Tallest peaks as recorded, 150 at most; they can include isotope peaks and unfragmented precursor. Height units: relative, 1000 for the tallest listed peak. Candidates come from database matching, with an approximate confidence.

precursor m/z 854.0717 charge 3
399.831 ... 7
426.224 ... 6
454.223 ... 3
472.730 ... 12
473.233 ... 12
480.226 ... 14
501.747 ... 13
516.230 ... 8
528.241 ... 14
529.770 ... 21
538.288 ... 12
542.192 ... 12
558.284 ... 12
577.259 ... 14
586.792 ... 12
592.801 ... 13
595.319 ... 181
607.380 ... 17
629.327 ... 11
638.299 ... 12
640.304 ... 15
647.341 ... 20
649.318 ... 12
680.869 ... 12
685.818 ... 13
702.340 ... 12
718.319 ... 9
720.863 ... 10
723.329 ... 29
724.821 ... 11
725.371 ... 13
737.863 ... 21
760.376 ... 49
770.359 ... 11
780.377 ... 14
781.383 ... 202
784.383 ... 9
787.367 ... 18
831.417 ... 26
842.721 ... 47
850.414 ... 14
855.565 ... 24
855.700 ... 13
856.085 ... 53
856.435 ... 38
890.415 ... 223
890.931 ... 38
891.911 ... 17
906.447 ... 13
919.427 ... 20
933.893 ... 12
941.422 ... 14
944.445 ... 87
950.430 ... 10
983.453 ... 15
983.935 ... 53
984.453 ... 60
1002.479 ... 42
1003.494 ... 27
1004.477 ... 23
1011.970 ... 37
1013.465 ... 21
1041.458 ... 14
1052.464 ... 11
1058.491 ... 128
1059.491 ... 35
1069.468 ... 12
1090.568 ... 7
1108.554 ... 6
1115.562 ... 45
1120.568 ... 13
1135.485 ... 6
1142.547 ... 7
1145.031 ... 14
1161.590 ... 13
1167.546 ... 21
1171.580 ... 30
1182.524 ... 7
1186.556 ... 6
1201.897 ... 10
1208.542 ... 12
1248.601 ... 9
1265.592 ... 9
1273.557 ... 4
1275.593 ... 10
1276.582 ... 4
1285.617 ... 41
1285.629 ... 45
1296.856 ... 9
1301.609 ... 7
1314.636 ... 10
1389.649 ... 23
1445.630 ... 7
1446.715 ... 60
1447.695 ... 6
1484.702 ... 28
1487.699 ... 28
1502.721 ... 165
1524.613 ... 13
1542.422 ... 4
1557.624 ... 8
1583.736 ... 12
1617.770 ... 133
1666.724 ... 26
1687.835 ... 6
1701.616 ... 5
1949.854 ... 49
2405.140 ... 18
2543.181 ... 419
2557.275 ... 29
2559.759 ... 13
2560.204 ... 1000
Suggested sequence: THFFLNAGNLC[Carbamidomethyl]NLNYGEGPK[hydroxyisobutyryl]AH (confidence 90%)
Modified residues: carbamidomethylation on C11 and hydroxyisobutyrylation on K20
Elemental formula: C114H166N32O34S
Monoisotopic mass: 2559.1965 Da
Explained intensity: 59%
Protein: Sorting and assembly machinery component 50 homolog (Samm50, Q8BGH2)
Peptide ends: one end was not made by the enzyme
Order not fixed by the main ion series: T1-N6, G8-N9, G16-E17, P19-K20
What each peak is: 595.319 (y5+); 781.383 (y7+); 944.445 (y8+); 472.730 (y8++); 1058.491 (y9+); 1171.580 (y10+); 1285.617 (y11+); 1445.630 (y12+); 723.329 (y12++); 760.376 (b6+); 831.417 (b7+); 1002.479 (b9+); 501.747 (b9++); 1115.562 (b10+); 558.284 (b10++); 1275.593 (b11+); 638.299 (b11++); 1389.649 (b12+); 1502.721 (b13+); 890.415 (b15++); 983.453 (b17++); 1011.970 (b18++); 1167.546 (b20++); 2405.140 (b21+); 1041.458 (y9-NH3+); 891.911 (y16-H2O++); 984.453 (b9-H2O+); 1484.702 (b13-H2O+); 2560.204 (parent+); 473.233 (y8++ isotope); 1059.491 (y9+ isotope)

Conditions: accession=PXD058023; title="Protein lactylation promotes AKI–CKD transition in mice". Taxon: Mus musculus. Sample conditions: material: kidney. Digestion of the proteins employed trypsin. The peptides were measured on timsTOF Pro. The peak lists were processed by MaxQuant, which moves fragments of known charge to their 1+ m/z.